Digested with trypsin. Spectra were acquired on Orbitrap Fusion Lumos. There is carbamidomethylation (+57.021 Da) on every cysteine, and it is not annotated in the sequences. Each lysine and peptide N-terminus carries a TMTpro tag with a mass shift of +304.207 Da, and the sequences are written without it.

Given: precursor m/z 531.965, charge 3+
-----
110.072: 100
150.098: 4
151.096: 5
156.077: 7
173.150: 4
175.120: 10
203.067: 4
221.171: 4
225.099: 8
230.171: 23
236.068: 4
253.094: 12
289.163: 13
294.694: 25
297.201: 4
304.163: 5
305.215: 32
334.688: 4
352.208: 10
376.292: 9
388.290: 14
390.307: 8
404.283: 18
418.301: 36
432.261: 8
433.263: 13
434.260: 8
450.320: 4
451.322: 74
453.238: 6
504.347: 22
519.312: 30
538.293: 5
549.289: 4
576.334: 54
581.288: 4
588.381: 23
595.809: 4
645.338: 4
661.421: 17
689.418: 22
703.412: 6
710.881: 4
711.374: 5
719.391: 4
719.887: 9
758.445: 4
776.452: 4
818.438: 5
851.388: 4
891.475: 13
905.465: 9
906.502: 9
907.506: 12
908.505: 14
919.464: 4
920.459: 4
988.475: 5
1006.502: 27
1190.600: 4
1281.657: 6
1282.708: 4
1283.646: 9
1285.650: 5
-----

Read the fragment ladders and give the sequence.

Precursor: m/z 531.965; charge: 3+; neutral mass: 1592.873 Da.

y ions in order from the C-terminus, measured from water plus a proton (19.018):
y1 451.322: +432.304 = K(+304.21)
y2 588.381: +137.059 = H
y3 703.412: +115.031 = D
y4 818.438: +115.026 = D
y5 905.465: +87.027 = S
y? 1190.600: +285.135 = a mass that would fit E + R, or V + W
MH+ minus the last y ion: 403.28 = V with the terminal +304.21

b series, reading in from the N-terminus, initial value a proton (1.007):
b1 404.283: +403.276 = V with the terminal +304.21
b2 519.312: +115.029 = D
b3 576.334: +57.022 = G
b4 689.418: +113.084 = L/I
b5 776.452: +87.034 = S
b6 891.475: +115.023 = D
b7 1006.502: +115.027 = D
MH+ less water exceeds the last b ion by 569.37, corresponding to a mass that would fit H + K(+304.21)

Peptide matched to the spectrum: VDGLSDDHK, computed mass 1592.866 Da. The steps do not tell L from I, so the letters chosen there are not shown by the ladders.

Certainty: 99%
Peak annotations: {"451.322": "y1", "588.381": "y2", "294.694": "y2++", "703.412": "y3", "352.208": "y3++", "818.438": "y4", "905.465": "y5", "453.238": "y5++", "538.293": "y7++", "1190.600": "y8", "595.809": "y8++", "404.283": "b1", "519.312": "b2", "576.334": "b3", "689.418": "b4", "776.452": "b5", "891.475": "b6", "1006.502": "b7", "758.445": "b5-H2O", "376.292": "a1", "661.421": "a4", "203.067": "int. SD", "225.099": "int. DH-CO", "253.094": "int. DH", "110.072": "imm. H", "305.215": "cleaved tag"}